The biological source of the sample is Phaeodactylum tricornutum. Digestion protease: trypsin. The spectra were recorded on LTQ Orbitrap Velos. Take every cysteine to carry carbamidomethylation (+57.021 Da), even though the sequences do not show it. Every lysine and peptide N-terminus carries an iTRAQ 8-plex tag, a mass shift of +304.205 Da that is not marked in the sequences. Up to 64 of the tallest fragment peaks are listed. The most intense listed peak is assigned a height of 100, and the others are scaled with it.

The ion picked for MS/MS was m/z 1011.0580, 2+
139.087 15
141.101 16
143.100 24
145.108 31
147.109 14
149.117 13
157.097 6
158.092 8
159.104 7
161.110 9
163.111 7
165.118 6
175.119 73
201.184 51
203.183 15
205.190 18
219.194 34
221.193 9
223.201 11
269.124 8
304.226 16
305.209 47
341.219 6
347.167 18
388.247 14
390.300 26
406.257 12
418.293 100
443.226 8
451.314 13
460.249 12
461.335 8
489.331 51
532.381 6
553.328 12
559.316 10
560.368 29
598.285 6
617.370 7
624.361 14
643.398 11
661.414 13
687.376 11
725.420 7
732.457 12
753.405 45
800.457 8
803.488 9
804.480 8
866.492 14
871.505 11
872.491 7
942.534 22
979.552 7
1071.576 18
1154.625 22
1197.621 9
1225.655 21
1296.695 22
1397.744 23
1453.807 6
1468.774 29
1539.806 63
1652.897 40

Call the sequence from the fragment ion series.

Neutral mass 2020.101 Da (precursor m/z 1011.0580, 2+).

y ions in order from the C-terminus, measured from water plus a proton (19.018):
y1 175.119: +156.101 = R
y3 347.167: +172.048 = a gap (could be D + G, in either order)
y4 460.249: +113.082 = L/I
y5 559.316: +99.067 = V
y6 687.376: +128.060 = Q
y7 800.457: +113.081 = L/I
y8 871.505: +71.048 = A
y9 942.534: +71.029 = A
y10 1071.576: +129.042 = E
From the last y ion up to MH+: 949.53 = an unassigned stretch

Reading the b ions from the N-terminus, with a proton (1.007) as the start:
b1 418.293: +417.286 = L/I with the terminal +304.21
b2 489.331: +71.038 = A
b3 560.368: +71.037 = A
b4 661.414: +101.046 = T
b5 732.457: +71.043 = A
b6 803.488: +71.031 = A

The complement of y 1071.576 lies 147.05 from b 803.488: M(+15.99)

These steps get as far as LAATAAM(ox)EAALQVL(172.048 Da)R, leaving the gaps open. Each L may be isoleucine.

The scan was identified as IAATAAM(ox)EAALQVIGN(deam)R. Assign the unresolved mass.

172.048 Da is GN(deam), whose residues add up to 172.048.
The whole peptide comes to 2020.093 Da, against 2020.101 measured.

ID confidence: 98%
Fragment annotation: [(175.119, "y1"), (347.167, "y3"), (460.249, "y4"), (559.316, "y5"), (687.376, "y6"), (800.457, "y7"), (871.505, "y8"), (942.534, "y9"), (1071.576, "y10"), (418.293, "b1"), (489.331, "b2"), (560.368, "b3"), (661.414, "b4"), (732.457, "b5"), (803.488, "b6"), (158.092, "y1-NH3"), (443.226, "y4-NH3"), (1225.655, "y12-CH4SO"), (1468.774, "y15-CH4SO"), (1539.806, "y16-CH4SO"), (643.398, "b4-H2O"), (390.300, "a1"), (461.335, "a2"), (341.219, "internal LQV"), (305.209, "cleaved tag")]